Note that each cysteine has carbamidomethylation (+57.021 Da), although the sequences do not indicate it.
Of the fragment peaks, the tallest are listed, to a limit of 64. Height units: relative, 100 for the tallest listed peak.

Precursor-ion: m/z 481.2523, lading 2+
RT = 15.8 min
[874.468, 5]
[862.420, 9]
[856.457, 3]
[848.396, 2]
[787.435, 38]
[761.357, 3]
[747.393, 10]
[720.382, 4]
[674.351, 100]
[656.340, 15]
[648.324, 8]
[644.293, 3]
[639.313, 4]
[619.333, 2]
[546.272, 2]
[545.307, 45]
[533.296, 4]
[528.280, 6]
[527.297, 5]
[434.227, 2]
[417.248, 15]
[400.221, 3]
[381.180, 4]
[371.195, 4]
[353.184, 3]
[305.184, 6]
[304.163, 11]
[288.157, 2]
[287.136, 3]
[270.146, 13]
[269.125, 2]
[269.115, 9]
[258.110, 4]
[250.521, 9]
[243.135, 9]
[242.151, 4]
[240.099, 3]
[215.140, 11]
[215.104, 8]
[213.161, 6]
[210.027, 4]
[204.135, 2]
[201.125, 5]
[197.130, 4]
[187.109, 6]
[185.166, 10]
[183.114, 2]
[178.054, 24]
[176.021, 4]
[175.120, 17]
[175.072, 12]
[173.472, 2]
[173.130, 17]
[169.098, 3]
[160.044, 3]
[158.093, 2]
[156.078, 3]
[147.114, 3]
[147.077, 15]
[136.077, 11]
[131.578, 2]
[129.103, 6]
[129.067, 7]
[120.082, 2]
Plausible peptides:
1. SSIEQIER: very strong, 99%
Monoisotopic mass: 960.4876 Da; Share of listed intensity explained: 66%; Termini: one end was not made by the enzyme
Labelled peaks: y(5) at 674.351; y(4) at 545.307; y(6) at 787.435; y(1) at 175.120; SI-CO internal at 173.130; y(3) at 417.248; y(5)-H2O at 656.340; a(2) at 147.077; b(3)-H2O at 270.146; b(2) at 175.072; IE-CO internal at 215.140; y(2) at 304.163; IE internal at 243.135; y(4)-NH3 at 528.280; SI internal at 201.125; y(4)-H2O at 527.297; y(7) at 874.468; IEQ internal at 371.195; EQ internal at 258.110; QI internal at 242.151; EQ-H2O internal at 240.099; IEQ-H2O internal at 353.184; y(2)-NH3 at 287.136; y(3)-NH3 at 400.221; y(7)-H2O at 856.457; SI-H2O internal at 183.114; b(3) at 288.157; y(1)-NH3 at 158.093

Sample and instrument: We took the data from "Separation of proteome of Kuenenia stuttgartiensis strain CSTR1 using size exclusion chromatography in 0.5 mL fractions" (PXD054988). Biological source: Candidatus Kuenenia stuttgartensis. Enzyme used for proteolysis: trypsin. Mass spectrometer Orbitrap Fusion, fragmentation HCD.